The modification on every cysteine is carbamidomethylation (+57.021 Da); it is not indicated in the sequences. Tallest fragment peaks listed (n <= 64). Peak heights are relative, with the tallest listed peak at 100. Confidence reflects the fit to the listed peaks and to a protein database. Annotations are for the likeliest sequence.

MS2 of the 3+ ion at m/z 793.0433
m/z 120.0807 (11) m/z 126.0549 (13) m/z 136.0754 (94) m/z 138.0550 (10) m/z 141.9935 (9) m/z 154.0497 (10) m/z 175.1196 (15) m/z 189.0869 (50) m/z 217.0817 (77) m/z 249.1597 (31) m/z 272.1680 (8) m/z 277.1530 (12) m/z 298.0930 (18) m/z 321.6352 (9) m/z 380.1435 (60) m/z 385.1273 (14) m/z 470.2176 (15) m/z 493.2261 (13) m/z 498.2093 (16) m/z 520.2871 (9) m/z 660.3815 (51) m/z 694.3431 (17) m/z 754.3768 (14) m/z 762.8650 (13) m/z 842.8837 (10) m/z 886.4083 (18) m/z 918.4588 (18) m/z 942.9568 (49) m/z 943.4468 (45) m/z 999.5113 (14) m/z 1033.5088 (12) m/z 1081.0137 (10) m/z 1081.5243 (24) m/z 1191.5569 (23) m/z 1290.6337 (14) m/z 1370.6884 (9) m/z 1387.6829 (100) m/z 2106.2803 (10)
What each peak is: {"F immonium": 120.0807, "Y immonium": 136.0754, "y1": 175.1196, "a2": 189.0869, "b2": 217.0817, "internal YI-CO": 249.1597, "internal YI": 277.1530, "b3": 380.1435, "internal SCH": 385.1273, "b4": 493.2261, "internal ISCH": 498.2093, "y5": 660.3815, "y12 2+": 694.3431, "y13-NH3 2+": 754.3768, "y13 2+": 762.8650, "y14 2+": 842.8837, "y15 2+": 886.4083, "y7": 918.4588, "y16 2+": 942.9568, "y8": 1033.5088, "y18 2+": 1081.0137, "y18 2+ iso1": 1081.5243, "y10": 1191.5569, "y11": 1290.6337, "y12": 1387.6829}
ID: SEYIISCHPVGTDEEPLQFR
Est. probability: 99%
Alternative assignments: none in contention
Chemical formula: C104H157N27O35S
Calculated mass: 2376.1056 Da
Mass error: +1.0 ppm
Explained intensity: 81%
Backbone bonds with an ion: 13 of 19
Protein's organism: Homo sapiens
Precursor neutral mass: 2376.108 Da

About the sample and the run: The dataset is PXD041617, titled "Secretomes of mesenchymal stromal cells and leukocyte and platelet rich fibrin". Source organism: Homo sapiens. The sample: material: L-PRF conditioned medium; extract: conditioned medium, 3 kDa ultrafiltration. Proteolytic enzyme: trypsin. Recorded with HCD fragmentation (instrument: LTQ Orbitrap Elite).